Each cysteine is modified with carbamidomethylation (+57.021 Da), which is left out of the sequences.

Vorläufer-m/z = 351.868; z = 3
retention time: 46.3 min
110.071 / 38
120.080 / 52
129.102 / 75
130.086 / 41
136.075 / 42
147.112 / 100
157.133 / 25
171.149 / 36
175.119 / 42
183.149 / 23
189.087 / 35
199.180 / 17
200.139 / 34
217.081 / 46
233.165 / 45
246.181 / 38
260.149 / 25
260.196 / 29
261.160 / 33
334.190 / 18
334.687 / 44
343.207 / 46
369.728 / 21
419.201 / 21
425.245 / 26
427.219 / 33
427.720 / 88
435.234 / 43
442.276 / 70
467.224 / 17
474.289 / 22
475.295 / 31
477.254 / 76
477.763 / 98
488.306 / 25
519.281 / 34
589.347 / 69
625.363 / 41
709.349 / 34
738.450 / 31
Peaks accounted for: y1 at 147.112 | y2 at 246.181 | y4 at 488.306 | y5 at 625.363 | y6 at 738.450 | y6(2+) at 369.728 | y8(2+) at 477.763 | y1-H2O at 129.102 | y1-NH3 at 130.086 | y7-H2O(2+) at 425.245 | internal SELH at 467.224 | immonium H at 110.071
Interpretation: VSELHLEVK
Posterior probability: 0.99
PTMs: none; Calculated monoisotopic mass: 1052.5866 Da; Explained intensity: 33%; Bond coverage: 6 of 8; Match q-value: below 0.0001; Observed mass: 1052.582 Da; Order not shown by the fragments: S2-E3, L6-E7

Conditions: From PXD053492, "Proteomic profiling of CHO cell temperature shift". Sample organism: Cricetulus griseus. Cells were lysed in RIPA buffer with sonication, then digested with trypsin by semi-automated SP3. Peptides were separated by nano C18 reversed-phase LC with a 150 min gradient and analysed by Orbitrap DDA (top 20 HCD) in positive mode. Sample conditions: strain: CHO-K1 (monoclonal antibody producing); material: cells; medium: SFM-II; treatment: temperature shift to 31 °C. enzyme=trypsin. MS/MS on Orbitrap Eclipse, fragmentation by HCD.